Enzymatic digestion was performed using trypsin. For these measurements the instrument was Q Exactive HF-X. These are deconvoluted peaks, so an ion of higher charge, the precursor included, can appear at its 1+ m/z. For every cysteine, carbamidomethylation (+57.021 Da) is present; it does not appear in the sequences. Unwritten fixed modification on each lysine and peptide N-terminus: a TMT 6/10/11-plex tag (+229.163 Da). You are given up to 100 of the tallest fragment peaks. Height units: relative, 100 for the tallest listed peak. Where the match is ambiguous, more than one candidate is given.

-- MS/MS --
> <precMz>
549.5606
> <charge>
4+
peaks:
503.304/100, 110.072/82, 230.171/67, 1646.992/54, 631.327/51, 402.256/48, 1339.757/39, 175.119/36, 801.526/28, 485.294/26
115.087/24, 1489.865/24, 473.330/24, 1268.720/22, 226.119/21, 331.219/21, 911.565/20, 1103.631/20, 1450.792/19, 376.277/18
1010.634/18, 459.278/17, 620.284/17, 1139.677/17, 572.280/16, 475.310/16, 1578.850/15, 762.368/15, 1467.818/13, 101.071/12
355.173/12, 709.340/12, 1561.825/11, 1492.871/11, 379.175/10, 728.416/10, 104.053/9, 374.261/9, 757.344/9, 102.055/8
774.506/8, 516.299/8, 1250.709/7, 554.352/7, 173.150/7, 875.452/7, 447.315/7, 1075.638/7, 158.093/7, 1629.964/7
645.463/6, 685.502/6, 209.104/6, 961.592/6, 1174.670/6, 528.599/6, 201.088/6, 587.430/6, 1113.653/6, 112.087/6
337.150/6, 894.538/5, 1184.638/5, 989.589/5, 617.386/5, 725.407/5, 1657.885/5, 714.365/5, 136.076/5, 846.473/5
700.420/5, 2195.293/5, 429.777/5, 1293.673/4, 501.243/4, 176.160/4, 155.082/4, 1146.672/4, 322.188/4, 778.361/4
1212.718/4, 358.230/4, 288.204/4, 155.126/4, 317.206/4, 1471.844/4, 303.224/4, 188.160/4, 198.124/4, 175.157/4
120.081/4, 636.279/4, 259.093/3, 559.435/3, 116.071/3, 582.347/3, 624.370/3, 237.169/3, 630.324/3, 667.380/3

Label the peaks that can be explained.
immonium Q: 101.071
immonium E: 102.055
immonium H: 110.072
immonium R-NH3: 112.087
y1-NH3: 158.093
y1: 175.119
int PQ-CO: 198.124
int AQ(+0.98): 201.088
int PQ: 226.119
whole tag: 230.171
int Q(+0.98)E: 259.093
y2: 288.204
a1: 303.224
b1: 331.219
a2: 374.261
b2: 402.256
a3: 475.310
b3-H2O: 485.294
b3: 503.304
b4-H2O: 582.347
int HEK: 624.370
y3: 645.463
a5: 700.420
y10-H2O^2: 725.407
b5: 728.416
y4: 774.506
y5-NH3: 894.538
y5: 911.565
y6: 1010.634
y7: 1139.677
y8-H2O: 1250.709
y8: 1268.720
y9: 1339.757
y10-NH3: 1450.792
y10: 1467.818
y11-NH3: 1578.850

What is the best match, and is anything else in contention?
TATPQQAQ(+0.98)EVHEKLR
Confidence: very strong, 99%
Competing matches: none in contention

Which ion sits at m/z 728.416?
The peak at m/z 728.416 is b5: the first 5 residues (TATPQ), charge 1+.

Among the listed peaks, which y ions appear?
y1, y2, y3, y4, y5, y6, y7, y8, y9 and y10.

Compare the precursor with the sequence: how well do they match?
Theoretical m/z 549.5601; mass error +1.0 ppm.